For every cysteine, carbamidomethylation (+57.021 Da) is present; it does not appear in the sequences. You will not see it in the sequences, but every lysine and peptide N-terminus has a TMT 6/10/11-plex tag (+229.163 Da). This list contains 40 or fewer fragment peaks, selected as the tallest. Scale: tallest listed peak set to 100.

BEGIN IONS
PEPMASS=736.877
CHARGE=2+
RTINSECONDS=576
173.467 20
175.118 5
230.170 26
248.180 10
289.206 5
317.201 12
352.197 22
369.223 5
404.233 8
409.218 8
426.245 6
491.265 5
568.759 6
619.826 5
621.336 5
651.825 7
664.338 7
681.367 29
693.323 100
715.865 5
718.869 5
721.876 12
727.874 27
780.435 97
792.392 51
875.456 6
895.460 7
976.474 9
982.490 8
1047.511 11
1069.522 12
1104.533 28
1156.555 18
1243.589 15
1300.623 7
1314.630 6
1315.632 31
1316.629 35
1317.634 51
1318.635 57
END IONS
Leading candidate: SSSSDVPSAGPPR [0.99]
Mods: only the fixed ones | Chemical formula: C58[13C]4H102N17[15N]O23 | Theoretical neutral mass: 1471.7470 Da | Matched intensity: 64% | Cleavages seen: 10 of 12 | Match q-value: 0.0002
Peak annotations:
  693.323 b5+
  780.435 y8+
  792.392 b6+
  681.367 y7+
  1104.533 b10+
  727.874 precursor-H2O++
  230.170 whole tag
  352.197 y3-NH3+
  1156.555 y12+
  1069.522 y11+
  317.201 b1+
  1047.511 b9+
  976.474 b8+
  409.218 y4-NH3+
  404.233 b2+
  982.490 y10+
  664.338 y7-NH3+
  895.460 y9+
  426.245 y4+
  175.118 y1+
  491.265 b3+
  289.206 a1+
  369.223 y3+

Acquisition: The sample originates from Thermochaetoides thermophila. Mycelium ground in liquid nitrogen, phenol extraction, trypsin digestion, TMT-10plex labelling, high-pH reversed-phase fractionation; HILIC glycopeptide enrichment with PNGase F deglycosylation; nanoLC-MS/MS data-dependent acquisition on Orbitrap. Sample conditions: strain: CGMCC 3.17990; material: mycelium; medium: CCM medium; time: 3 days growth; temperature: 30, 50 and 55 °C mixed in one TMT set; fraction: 10. Digestion enzyme: trypsin. Peptides were fragmented with HCD and the spectra were recorded on Q Exactive Plus.